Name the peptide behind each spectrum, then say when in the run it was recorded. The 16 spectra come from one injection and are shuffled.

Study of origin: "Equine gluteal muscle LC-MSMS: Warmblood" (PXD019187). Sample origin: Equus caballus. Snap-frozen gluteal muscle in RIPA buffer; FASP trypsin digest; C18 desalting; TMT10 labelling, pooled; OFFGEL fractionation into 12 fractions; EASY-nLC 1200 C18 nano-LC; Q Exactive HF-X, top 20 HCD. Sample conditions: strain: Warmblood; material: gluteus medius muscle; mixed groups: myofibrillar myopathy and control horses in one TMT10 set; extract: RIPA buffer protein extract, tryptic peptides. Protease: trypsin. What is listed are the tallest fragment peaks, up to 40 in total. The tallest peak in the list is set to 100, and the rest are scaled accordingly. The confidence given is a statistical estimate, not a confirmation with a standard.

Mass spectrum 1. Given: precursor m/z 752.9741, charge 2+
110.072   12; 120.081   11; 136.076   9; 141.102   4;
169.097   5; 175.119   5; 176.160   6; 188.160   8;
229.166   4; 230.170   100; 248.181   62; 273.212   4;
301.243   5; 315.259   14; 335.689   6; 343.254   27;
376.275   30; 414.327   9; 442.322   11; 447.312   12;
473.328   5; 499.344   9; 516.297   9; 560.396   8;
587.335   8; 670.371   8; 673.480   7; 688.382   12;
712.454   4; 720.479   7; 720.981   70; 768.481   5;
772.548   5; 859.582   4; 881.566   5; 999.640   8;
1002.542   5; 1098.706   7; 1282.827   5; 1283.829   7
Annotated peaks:
376.275 y1 +K(tmt)
447.312 y2 +A
560.396 y3 +L
673.480 y4 +L
772.548 y5 +V
859.582 y6 +S
343.254 b1 +(tmt)-L
442.322 b2 +V
499.344 b3 +G
999.640 y8-64
1098.706 y9-64
768.481 b6-64
881.566 b7-64
315.259 a1
414.327 a2
720.981 p-64^2
230.170 whole tag
First choice: (tmt)-LVGM(ox)SVLLAK(tmt)
Certainty: 99%
RT: 70.6 min

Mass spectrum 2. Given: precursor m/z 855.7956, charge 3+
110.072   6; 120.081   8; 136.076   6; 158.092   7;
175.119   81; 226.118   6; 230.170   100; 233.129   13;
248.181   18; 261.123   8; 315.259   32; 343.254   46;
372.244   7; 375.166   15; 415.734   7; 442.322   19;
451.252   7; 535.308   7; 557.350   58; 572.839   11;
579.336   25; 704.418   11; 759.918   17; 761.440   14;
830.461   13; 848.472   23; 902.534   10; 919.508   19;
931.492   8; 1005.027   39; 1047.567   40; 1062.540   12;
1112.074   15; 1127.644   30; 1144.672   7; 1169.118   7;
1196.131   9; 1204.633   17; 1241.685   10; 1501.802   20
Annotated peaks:
175.119 y1 +R
579.336 y5
1144.672 y10
572.839 y10^2
759.918 y13^2 +PYN
931.492 y17^2
1005.027 y18^2 +F
1062.540 y19^2 +D
1112.074 y20^2 +V
343.254 b1 +(tmt)-I
442.322 b2 +V
557.350 b3 +D
704.418 b4 +F
761.440 b5 +G
848.472 b6 +S
919.508 b7 +A
1047.567 b8 +Q
1196.131 b20^2
158.092 y1-17
233.129 y4-17^2
902.534 y8-17
1127.644 y10-17
1241.685 y11-17
1501.802 y13-17
830.461 b6-18
315.259 a1
226.118 int(QP)
261.123 int(PY)
375.166 int(PYN)
110.072 imm H
120.081 imm F
136.076 imm Y
230.170 whole tag
First choice: (tmt)-IVDFGSAQPYNPQALRPLGHR
Certainty: 99%
RT: 65.4 min

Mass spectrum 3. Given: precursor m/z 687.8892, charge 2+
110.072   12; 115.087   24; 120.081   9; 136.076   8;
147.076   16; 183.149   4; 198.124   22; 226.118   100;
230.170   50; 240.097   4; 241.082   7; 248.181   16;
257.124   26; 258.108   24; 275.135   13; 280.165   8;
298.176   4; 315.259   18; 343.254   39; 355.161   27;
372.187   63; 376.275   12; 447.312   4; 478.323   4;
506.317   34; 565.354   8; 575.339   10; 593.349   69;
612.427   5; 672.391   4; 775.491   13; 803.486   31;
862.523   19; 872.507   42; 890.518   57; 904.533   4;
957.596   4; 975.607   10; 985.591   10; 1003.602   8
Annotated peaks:
147.076 y1 +Q
275.135 y2 +Q
372.187 y3 +P
343.254 b1 +(tmt)-I
506.317 b2 +Y
593.349 b3 +S
803.486 b5 +PL
890.518 b6 +S
1003.602 b7 +L
257.124 y2-18
258.108 y2-17
355.161 y3-17
575.339 b3-18
672.391 b4-18
872.507 b6-18
985.591 b7-18
315.259 a1
478.323 a2
565.354 a3
775.491 a5
862.523 a6
975.607 a7
198.124 int(PQ-28)
226.118 int(PQ)
280.165 int(SPL-18)
298.176 int(SPL)
136.076 imm Y
230.170 whole tag
First choice: (tmt)-IYSPLSLPQQ
Certainty: 99%
RT: 81.0 min

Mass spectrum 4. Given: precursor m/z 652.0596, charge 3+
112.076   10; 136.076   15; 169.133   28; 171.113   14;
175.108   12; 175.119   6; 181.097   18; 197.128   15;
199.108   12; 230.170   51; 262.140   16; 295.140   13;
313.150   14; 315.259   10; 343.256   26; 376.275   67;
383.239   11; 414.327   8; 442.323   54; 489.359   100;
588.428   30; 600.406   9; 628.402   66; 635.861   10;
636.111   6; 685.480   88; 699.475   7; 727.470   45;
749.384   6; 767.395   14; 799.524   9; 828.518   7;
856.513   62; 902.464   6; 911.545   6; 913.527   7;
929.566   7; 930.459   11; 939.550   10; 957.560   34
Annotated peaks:
376.275 y1 +K(tmt)
489.359 y2 +L
588.428 y3 +V
685.480 y4 +P
799.524 y5 +N
343.256 b1 +(tmt)-L
442.323 b2 +V
628.402 b3 +W
727.470 b4 +V
856.513 b5 +E
957.560 b6 +T
939.550 b6-18
315.259 a1
414.327 a2
600.406 a3
699.475 a4
828.518 a5
929.566 a6
169.133 int(PV-28)
171.113 int(TP-28)
181.097 int(TP-18)
197.128 int(PV)
199.108 int(TP)
295.140 int(PTN-18)
313.150 int(PTN)
230.170 whole tag
First choice: (tmt)-LVWVETPTNPVLK(tmt)
Certainty: 99%
RT: 82.2 min

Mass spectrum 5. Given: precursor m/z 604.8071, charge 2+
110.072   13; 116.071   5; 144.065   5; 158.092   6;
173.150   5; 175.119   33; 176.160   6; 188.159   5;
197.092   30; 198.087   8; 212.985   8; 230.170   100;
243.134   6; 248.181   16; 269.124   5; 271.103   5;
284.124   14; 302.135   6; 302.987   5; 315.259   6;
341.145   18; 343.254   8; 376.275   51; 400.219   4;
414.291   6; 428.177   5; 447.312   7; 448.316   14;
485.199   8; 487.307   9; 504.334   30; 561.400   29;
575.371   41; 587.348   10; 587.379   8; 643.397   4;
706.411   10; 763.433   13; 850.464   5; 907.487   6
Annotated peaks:
376.275 y1 +K(tmt)
504.334 y2 +Q
575.371 y3 +A
706.411 y4 +M
763.433 y5 +G
850.464 y6 +S
907.487 y7 +G
144.065 b1 +(ac)-T
302.135 b3 +AS
487.307 y2-17
197.092 b2-18
284.124 b3-18
341.145 b4-18
428.177 b5-18
485.199 b6-18
116.071 a1
230.170 whole tag
First choice: (ac)-TASGSGMAQK(tmt)
Certainty: 99%
RT: 37.5 min

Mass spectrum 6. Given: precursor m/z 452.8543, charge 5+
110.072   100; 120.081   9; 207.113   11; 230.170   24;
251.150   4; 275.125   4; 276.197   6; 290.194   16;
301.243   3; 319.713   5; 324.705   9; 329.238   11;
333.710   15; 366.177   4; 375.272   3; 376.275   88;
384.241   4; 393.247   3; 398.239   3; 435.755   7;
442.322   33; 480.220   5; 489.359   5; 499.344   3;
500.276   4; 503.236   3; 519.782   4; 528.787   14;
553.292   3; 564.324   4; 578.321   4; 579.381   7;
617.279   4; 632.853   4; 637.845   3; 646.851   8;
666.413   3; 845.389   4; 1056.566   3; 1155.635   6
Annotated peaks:
376.275 y1 +K(tmt)
489.359 y2 +L
329.238 b1 +(tmt)-V
442.322 b2 +L
579.381 b3 +H
290.194 b3^2
666.413 b4 +S
333.710 b4^2
435.755 b6^2 +FG
500.276 b7^2 +E
1056.566 b8 +G
528.787 b8^2
1155.635 b9 +V
578.321 b9^2
646.851 b10^2 +H
553.292 b13^3 +HLD
324.705 b4-18^2
398.239 b5-18^2
519.782 b8-18^2
637.845 b10-18^2
301.243 a1
251.150 int(LH)
275.125 int(HH)
366.177 int(HLD)
480.220 int(HLDN)
503.236 int(HHLD)
110.072 imm H
120.081 imm F
230.170 whole tag
First choice: (tmt)-VLHSFGEGVHHLDNLK(tmt)
Certainty: 99%
RT: 57.7 min

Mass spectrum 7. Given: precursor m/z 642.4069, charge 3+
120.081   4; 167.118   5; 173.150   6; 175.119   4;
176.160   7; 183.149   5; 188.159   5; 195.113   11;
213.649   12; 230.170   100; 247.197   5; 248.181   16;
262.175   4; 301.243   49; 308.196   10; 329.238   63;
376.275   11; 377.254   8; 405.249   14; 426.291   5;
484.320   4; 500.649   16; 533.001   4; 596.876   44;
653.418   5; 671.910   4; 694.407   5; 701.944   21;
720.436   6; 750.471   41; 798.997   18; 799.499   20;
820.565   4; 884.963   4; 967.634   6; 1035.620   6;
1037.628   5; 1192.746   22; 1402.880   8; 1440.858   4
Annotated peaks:
376.275 y1 +K(tmt)
820.565 y3 +SK(tmt)
967.634 y4 +F
484.320 y4^2
1192.746 y6 +PQ
596.876 y6^2
653.418 y7^2 +L
1402.880 y8 +P
701.944 y8^2
750.471 y9^2 +P
500.649 y9^3
798.997 y10^2 +P
533.001 y10^3
329.238 b1 +(tmt)-V
426.291 b2 +P
301.243 a1
167.118 int(PP-28)
195.113 int(PP)
308.196 int(PPL)
405.249 int(PPPL)
120.081 imm F
230.170 whole tag
799.499 y10^2 iso1
First choice: (tmt)-VPPPLPQFSK(tmt)K(tmt)
Certainty: 99%
RT: 62.8 min

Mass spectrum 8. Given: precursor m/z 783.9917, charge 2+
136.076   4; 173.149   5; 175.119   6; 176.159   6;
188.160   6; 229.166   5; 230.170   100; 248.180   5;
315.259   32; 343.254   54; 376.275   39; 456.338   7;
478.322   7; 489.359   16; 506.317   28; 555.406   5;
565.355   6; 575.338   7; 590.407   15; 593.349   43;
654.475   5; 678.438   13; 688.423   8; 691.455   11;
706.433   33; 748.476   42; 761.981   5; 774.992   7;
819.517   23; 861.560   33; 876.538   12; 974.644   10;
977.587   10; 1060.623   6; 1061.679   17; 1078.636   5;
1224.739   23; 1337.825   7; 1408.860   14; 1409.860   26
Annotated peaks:
376.275 y1 +K(tmt)
489.359 y2 +L
590.407 y3 +T
691.455 y4 +T
748.476 y5 +G
861.560 y6 +L
974.644 y7 +I
1061.679 y8 +S
1224.739 y9 +Y
343.254 b1 +(tmt)-L
506.317 b2 +Y
593.349 b3 +S
706.433 b4 +I
819.517 b5 +L
876.538 b6 +G
977.587 b7 +T
1078.636 b8 +T
575.338 b3-18
688.423 b4-18
1060.623 b8-18
315.259 a1
478.322 a2
565.355 a3
678.438 a4
774.992 p-18^2
136.076 imm Y
230.170 whole tag
First choice: (tmt)-LYSILGTTLK(tmt)
Certainty: 99%
RT: 83.6 min

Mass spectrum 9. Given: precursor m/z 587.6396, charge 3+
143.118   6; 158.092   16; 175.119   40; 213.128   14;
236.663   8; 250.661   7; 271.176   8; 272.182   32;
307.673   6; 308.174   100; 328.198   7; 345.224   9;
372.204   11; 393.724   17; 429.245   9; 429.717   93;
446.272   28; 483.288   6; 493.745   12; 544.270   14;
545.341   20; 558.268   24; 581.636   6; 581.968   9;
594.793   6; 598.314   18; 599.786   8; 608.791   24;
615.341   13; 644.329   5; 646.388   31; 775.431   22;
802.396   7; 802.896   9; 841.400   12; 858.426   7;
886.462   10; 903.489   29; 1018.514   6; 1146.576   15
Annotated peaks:
175.119 y1 +R
345.224 y3 +GL
446.272 y4 +T
545.341 y5 +V
646.388 y6 +T
775.431 y7 +E
903.489 y8 +Q
1018.514 y9 +D
1146.576 y10 +Q
250.661 b2^2 +(tmt)-RN
615.341 b3 +D
308.174 b3^2
372.204 b4^2 +Q
858.426 b5 +D
429.717 b5^2
493.745 b6^2 +Q
558.268 b7^2 +E
608.791 b8^2 +T
158.092 y1-17
271.176 y2-17
328.198 y3-17
429.245 y4-17
886.462 y8-17
483.288 b2-17
598.314 b3-17
841.400 b5-17
599.786 b8-18^2
581.636 p-18^3
581.968 p-17^3
First choice: (tmt)-RNDQDQETVTGLR
Certainty: 99%
RT: 33.4 min

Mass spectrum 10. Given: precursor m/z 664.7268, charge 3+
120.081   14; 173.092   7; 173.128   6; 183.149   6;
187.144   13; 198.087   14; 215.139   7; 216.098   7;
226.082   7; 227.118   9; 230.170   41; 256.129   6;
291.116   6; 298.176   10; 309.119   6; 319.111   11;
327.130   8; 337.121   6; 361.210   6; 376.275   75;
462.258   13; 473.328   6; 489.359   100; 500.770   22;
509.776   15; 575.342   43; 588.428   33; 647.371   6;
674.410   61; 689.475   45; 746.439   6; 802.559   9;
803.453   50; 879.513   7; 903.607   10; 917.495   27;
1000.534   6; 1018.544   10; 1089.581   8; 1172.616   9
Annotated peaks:
376.275 y1 +K(tmt)
489.359 y2 +L
588.428 y3 +V
689.475 y4 +T
802.559 y5 +L
903.607 y6 +T
361.210 b1 +(tmt)-M
462.258 b2 +T
575.342 b3 +L
674.410 b4 +V
803.453 b5 +E
917.495 b6 +N
1018.544 b7 +T
1089.581 b8 +A
1000.534 b7-18
1172.616 b9-18
173.092 int(TA)
187.144 int(TL-28)
198.087 int(NT-18)
215.139 int(TL)
216.098 int(NT)
230.170 whole tag
First choice: (tmt)-MTLVENTATLTVLK(tmt)
Certainty: 99%
RT: 82.5 min

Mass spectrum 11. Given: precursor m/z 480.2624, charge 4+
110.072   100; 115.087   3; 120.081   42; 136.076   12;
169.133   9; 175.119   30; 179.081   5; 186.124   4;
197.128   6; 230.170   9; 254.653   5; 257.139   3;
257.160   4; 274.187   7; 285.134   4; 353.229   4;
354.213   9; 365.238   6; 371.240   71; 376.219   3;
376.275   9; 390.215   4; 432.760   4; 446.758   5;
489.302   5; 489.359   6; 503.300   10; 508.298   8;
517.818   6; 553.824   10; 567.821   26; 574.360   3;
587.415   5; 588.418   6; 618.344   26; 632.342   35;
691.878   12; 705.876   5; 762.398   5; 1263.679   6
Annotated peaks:
175.119 y1 +R
274.187 y2 +V
371.240 y3 +P
186.124 y3^2
508.298 y4 +H
254.653 y4^2
390.215 b4^2
446.758 b5^2 +I
503.300 b6^2 +L
567.821 b7^2 +E
1263.679 b8 +E
632.342 b8^2
705.876 b9^2 +F
257.160 y2-17
353.229 y3-18
354.213 y3-17
762.398 b4-17
169.133 int(PV-28)
197.128 int(PV)
257.139 int(FH-28)
285.134 int(FH)
110.072 imm H
120.081 imm F
136.076 imm Y
230.170 whole tag
First choice: (tmt)-TYREILEEFHPVR
Certainty: 99%
RT: 66.0 min

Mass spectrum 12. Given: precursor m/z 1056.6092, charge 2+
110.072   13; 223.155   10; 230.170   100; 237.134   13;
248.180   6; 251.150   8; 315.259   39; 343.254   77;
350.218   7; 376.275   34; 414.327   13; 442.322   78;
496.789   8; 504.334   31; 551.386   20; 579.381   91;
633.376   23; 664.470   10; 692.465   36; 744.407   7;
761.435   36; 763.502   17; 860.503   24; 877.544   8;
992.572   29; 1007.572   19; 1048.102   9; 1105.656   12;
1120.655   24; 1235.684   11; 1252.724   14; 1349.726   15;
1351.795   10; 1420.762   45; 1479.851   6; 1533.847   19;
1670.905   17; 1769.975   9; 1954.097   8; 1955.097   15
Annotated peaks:
376.275 y1 +K(tmt)
504.334 y2 +Q
633.376 y3 +E
761.435 y4 +Q
860.503 y5 +V
1007.572 y6 +F
1120.655 y7 +L
1235.684 y8 +D
1349.726 y9 +N
1420.762 y10 +A
1533.847 y11 +I
1670.905 y12 +H
1769.975 y13 +V
343.254 b1 +(tmt)-I
442.322 b2 +V
579.381 b3 +H
692.465 b4 +I
763.502 b5 +A
877.544 b6 +N
992.572 b7 +D
496.789 b7^2
1105.656 b8 +L
1252.724 b9 +F
1351.795 b10 +V
1479.851 b11 +Q
744.407 y4-17
315.259 a1
414.327 a2
551.386 a3
664.470 a4
1048.102 p-17^2
223.155 int(HI-28)
237.134 int(VH)
251.150 int(HI)
350.218 int(VHI)
110.072 imm H
230.170 whole tag
First choice: (tmt)-IVHIANDLFVQEQK(tmt)
Certainty: 99%
RT: 71.6 min

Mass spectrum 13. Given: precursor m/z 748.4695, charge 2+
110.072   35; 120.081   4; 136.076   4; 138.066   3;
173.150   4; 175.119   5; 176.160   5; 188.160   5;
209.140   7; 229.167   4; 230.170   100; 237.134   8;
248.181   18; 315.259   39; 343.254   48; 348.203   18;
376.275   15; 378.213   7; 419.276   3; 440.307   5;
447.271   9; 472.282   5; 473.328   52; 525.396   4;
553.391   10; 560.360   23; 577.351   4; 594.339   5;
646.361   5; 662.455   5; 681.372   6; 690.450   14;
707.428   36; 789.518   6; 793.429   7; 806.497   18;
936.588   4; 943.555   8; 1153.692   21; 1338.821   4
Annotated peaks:
376.275 y1 +K(tmt)
473.328 y2 +P
560.360 y3 +S
707.428 y4 +F
806.497 y5 +V
943.555 y6 +H
472.282 y6^2
1153.692 y8 +PL
577.351 y8^2
343.254 b1 +(tmt)-I
440.307 b2 +P
553.391 b3 +L
690.450 b4 +H
789.518 b5 +V
936.588 b6 +F
315.259 a1
525.396 a3
662.455 a4
209.140 int(HV-28)
237.134 int(HV)
348.203 int(PLH)
447.271 int(PLHV)
594.339 int(PLHVF)
681.372 int(PLHVFS)
110.072 imm H
120.081 imm F
230.170 whole tag
First choice: (tmt)-IPLHVFSPK(tmt)
Certainty: 99%
RT: 63.0 min

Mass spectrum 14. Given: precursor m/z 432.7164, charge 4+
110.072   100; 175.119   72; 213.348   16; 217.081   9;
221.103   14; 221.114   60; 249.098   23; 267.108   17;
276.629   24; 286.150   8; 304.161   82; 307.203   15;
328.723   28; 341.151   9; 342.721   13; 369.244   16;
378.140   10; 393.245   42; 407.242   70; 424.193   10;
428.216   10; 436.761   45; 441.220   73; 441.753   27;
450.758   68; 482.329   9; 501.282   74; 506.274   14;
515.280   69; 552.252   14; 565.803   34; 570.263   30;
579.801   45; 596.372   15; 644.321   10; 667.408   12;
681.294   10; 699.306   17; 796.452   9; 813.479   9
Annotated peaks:
175.119 y1 +R
304.161 y2 +E
441.220 y3 +H
221.114 y3^2
570.263 y4 +E
699.306 y5 +E
307.203 b3^2 +(tmt)-RLN
342.721 b4^2 +A
813.479 b5 +E
407.242 b5^2
450.758 b6^2 +S
515.280 b7^2 +E
579.801 b8^2 +E
644.321 b9^2 +E
286.150 y2-18
424.193 y3-17
552.252 y4-18
276.629 y4-18^2
681.294 y5-18
341.151 y5-18^2
482.329 b2-17
596.372 b3-17
667.408 b4-17
796.452 b5-17
441.753 b6-18^2
506.274 b7-18^2
428.216 p-18^4
217.081 int(ES)
249.098 int(EH-18)
267.108 int(EH)
110.072 imm H
First choice: (tmt)-RLNAESEEEHER
Certainty: 99%
RT: 23.4 min

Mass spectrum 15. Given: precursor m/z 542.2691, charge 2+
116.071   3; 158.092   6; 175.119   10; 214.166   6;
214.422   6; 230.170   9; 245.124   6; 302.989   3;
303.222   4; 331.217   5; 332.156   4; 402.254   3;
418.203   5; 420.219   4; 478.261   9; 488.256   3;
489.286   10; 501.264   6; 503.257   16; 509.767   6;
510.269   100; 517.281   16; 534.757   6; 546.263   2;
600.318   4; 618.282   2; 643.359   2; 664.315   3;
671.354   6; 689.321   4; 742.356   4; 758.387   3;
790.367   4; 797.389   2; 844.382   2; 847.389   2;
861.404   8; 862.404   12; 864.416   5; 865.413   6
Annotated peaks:
175.119 y1 +R
420.219 y4 +ASS
331.217 b1 +(tmt)-T
402.254 b2 +A
517.281 b3 +D
664.315 b4 +M(ox)
158.092 y1-17
245.124 y2-17
332.156 y3-17
503.257 y5-64
618.282 y6-64
689.321 y7-64
600.318 b4-64
671.354 b5-64
758.387 b6-64
303.222 a1
489.286 a3
510.269 p-64^2
230.170 whole tag
First choice: (tmt)-TADM(ox)ASSR
Certainty: 99%
RT: 15.4 min

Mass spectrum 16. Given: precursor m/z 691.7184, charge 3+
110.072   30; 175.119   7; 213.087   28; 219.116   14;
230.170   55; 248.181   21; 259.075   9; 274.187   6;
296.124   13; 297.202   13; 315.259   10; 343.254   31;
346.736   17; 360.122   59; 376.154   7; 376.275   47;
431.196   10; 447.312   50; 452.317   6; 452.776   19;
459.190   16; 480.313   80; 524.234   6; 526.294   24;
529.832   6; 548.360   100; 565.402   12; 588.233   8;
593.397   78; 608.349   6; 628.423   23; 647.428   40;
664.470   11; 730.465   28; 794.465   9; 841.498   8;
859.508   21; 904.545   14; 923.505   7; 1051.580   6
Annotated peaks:
376.275 y1 +K(tmt)
447.312 y2 +A
548.360 y3 +T
647.428 y4 +V
794.465 y5 +M(ox)
923.505 y6 +E
343.254 b1 +(tmt)-I
480.313 b2 +H
593.397 b3 +I
297.202 b3^2
346.736 b4^2 +V
904.545 b6 +PD
452.776 b6^2
1051.580 b7 +M(ox)
526.294 b7^2
730.465 y5-64
859.508 y6-64
315.259 a1
452.317 a2
565.402 a3
213.087 int(PD)
360.122 int(PDM(ox))
376.154 int(M(ox)VE)
459.190 int(VPDM(ox))
588.233 int(PDM(ox)VE)
110.072 imm H
230.170 whole tag
First choice: (tmt)-IHIVPDM(ox)VEM(ox)VTAK(tmt)
Certainty: 99%
RT: 60.5 min